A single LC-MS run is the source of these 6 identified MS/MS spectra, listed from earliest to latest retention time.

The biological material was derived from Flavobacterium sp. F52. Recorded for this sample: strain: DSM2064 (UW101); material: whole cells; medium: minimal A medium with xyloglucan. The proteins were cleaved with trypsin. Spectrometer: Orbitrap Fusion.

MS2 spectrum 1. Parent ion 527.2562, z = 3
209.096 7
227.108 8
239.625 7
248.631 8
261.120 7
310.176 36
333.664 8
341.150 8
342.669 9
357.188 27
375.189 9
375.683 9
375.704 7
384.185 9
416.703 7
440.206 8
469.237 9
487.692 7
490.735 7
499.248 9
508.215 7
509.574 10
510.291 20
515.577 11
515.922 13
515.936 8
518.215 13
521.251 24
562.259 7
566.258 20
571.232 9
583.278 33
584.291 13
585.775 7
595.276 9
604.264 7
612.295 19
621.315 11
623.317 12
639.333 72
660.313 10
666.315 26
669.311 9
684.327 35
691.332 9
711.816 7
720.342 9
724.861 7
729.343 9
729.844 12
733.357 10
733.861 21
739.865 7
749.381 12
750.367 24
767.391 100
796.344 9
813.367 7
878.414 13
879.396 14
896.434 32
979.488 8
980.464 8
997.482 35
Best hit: NKNPETEQESLYK, 99%
Modified residues: none; Theoretical neutral mass: 1578.7526 Da
Peak identities: 767.391: y6 | 639.333: y5 | 310.176: y2 | 997.482: y8 | 684.327: b6 | 583.278: b5 | 896.434: y7 | 357.188: b3 | 666.315: b6-H2O | 750.367: y6-NH3 | 521.251: prec-H2O+++ | 510.291: y4 | 566.258: b5-NH3 | 612.295: y10++ | 879.396: y7-NH3 | 878.414: y7-H2O | 749.381: y6-H2O | 621.315: y5-H2O | 733.357: y12++ | 660.313: y11-H2O++ | 796.344: b7-NH3 | 342.669: b6++ | 499.248: y8++ | 375.683: y6-NH3++ | 469.237: int KNPE | 669.311: y11++ | 375.189: y6-H2O++ | 440.206: y7-NH3++ | 979.488: y8-H2O | 333.664: b6-H2O++ | 980.464: y8-NH3 | 813.367: b7 | 490.735: y8-NH3++ | 724.861: y12-NH3++

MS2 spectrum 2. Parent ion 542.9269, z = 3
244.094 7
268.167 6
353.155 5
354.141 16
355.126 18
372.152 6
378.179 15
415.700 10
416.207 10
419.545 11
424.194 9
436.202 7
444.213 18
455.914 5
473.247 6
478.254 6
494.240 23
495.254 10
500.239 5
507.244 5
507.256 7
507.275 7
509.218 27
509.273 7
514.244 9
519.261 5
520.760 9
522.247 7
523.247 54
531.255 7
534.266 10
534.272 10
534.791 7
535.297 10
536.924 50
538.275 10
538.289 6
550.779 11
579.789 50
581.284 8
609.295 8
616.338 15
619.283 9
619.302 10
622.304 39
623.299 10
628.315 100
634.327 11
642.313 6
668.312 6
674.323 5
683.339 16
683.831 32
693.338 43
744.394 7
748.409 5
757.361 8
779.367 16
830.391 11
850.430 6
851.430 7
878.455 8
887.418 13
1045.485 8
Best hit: QDQPLGTGHAIMC(+57.02)AK, 99%
Modified residues: carbamidomethylation on C13; Theoretical neutral mass: 1625.7654 Da
Peak identities: 628.315: y12++ | 523.247: y10++ | 579.789: y11++ | 536.924: prec-H2O+++ | 693.338: y6 | 622.304: y5 | 683.831: y13-NH3++ | 509.218: y4 | 444.213: y8++ | 355.126: b3-NH3 | 779.367: b8-H2O | 354.141: b3-H2O | 683.339: y13-H2O++ | 378.179: y3 | 887.418: y8 | 830.391: y7 | 550.779: b11-H2O++ | 415.700: y7++ | 514.244: y10-H2O++ | 1045.485: y10 | 244.094: b2 | 268.167: int PLG | 372.152: b3 | 353.155: int GTGH | 500.239: y14+++

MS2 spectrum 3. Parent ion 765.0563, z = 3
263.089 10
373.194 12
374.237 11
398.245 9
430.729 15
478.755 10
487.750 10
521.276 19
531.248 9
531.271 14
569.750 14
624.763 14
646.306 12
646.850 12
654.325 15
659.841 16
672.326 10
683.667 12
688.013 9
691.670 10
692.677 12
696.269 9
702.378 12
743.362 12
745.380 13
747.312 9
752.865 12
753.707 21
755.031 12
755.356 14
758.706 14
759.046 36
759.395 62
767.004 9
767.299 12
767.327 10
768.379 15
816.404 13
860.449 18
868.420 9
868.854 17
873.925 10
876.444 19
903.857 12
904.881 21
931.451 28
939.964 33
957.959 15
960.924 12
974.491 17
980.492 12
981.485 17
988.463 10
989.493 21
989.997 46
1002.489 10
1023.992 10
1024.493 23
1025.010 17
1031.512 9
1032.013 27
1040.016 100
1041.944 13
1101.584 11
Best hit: TLTVDTNKIDFANTGNDVNIK, 99%
Modified residues: none; Theoretical neutral mass: 2292.1598 Da
Peak identities: 1040.016: y19++ | 759.395: y7 | 989.997: y18++ isotope | 759.046: prec-H2O+++ | 939.964: y17++ | 931.451: y17-NH3++ | 989.493: y18++ | 860.449: y8 | 974.491: y9 | 430.729: y8++ | 654.325: y12++ | 745.380: b7 | 980.492: y18-H2O++ | 702.378: y6 | 1101.584: b10 | 374.237: y3 | 873.925: y16-NH3++ | 487.750: y9++ | 1031.512: y19-NH3++

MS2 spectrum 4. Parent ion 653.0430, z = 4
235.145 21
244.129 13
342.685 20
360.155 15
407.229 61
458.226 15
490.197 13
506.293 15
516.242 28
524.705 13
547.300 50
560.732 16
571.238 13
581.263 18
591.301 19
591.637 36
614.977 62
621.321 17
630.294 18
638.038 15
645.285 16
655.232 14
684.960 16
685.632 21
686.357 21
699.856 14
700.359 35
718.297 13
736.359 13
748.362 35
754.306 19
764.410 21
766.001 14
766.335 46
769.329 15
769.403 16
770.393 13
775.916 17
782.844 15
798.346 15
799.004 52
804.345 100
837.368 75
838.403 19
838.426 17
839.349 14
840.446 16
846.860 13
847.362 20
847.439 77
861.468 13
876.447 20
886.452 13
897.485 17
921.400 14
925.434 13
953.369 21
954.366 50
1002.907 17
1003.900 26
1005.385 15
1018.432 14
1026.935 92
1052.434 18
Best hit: VVNDKPDFEC(+57.02)M(+15.99)VEGHTDNVPYK, 90%
Modified residues: carbamidomethylation on C10 and oxidation on M11; Theoretical neutral mass: 2608.1574 Da
Peak identities: 804.345: y20+++ | 837.368: y21+++ | 407.229: y3 | 766.335: y19+++ | 1052.434: b18++ | 360.155: int PDF | 506.293: y4 | 458.226: b8++ | 839.349: y14-NH3++ | 1018.432: y17-H2O++ | 921.400: y15++

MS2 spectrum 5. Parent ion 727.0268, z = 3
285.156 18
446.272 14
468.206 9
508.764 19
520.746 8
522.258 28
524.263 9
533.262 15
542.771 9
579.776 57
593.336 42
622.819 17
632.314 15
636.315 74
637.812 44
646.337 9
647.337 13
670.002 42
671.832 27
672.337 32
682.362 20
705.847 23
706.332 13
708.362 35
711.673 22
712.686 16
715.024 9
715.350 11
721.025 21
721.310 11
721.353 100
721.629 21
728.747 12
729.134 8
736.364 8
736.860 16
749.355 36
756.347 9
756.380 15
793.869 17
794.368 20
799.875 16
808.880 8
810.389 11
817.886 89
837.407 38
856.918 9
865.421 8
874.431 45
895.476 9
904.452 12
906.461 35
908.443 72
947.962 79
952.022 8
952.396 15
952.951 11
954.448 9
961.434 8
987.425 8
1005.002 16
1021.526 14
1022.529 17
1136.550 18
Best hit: GNLFLHSHHDLAEDFGITR, 99%
Modified residues: none; Theoretical neutral mass: 2178.0606 Da
Peak identities: 721.353: prec-NH3+++ | 817.886: y14++ | 947.962: y16++ | 636.315: b11++ | 908.443: y8 | 579.776: b10++ | 874.431: y15++ | 593.336: y5 | 670.002: y17+++ | 837.407: y7 | 749.355: y13++ | 906.461: b8 | 708.362: y6 | 672.337: b12++ isotope | 522.258: b9++ | 671.832: b12++ | 705.847: y12++ | 721.025: prec-H2O+++ | 682.362: b6 | 794.368: b14++ isotope | 285.156: b3 | 1136.550: y10 | 793.869: b14++ | 446.272: y4 | 1021.526: y9 | 736.364: b13++ | 808.880: y14-H2O++ | 865.421: y15-H2O++

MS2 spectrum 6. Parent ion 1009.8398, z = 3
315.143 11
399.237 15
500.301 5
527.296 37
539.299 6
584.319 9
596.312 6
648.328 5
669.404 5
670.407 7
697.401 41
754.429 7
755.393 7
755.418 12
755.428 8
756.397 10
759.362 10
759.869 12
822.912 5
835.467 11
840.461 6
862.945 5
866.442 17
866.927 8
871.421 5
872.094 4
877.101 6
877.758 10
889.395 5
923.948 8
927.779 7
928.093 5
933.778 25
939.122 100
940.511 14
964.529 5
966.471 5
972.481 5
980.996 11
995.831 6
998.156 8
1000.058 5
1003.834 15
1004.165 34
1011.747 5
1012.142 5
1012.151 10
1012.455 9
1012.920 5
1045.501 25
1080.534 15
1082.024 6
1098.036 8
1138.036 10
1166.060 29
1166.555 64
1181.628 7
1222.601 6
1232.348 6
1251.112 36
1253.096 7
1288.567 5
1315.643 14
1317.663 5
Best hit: LVWQGIGNAEIDSKPDNPEEFINNSIK, 90%
Modified residues: none; Theoretical neutral mass: 3026.4985 Da
Peak identities: 939.122: y25+++ | 1166.555: y21++ isotope | 697.401: b6 | 527.296: b4 | 1251.112: y23++ | 1004.165: prec-NH3+++ | 1166.060: y21++ | 866.442: y15++ | 1080.534: y19++ | 1003.834: prec-H2O+++ | 399.237: b3 | 835.467: y7 | 756.397: b14++ | 584.319: b5 | 923.948: y16++ | 754.429: b7 | 1181.628: b11 | 877.101: y24+++ | 1222.601: y22++ | 669.404: a6 | 964.529: y8 | 822.912: y14++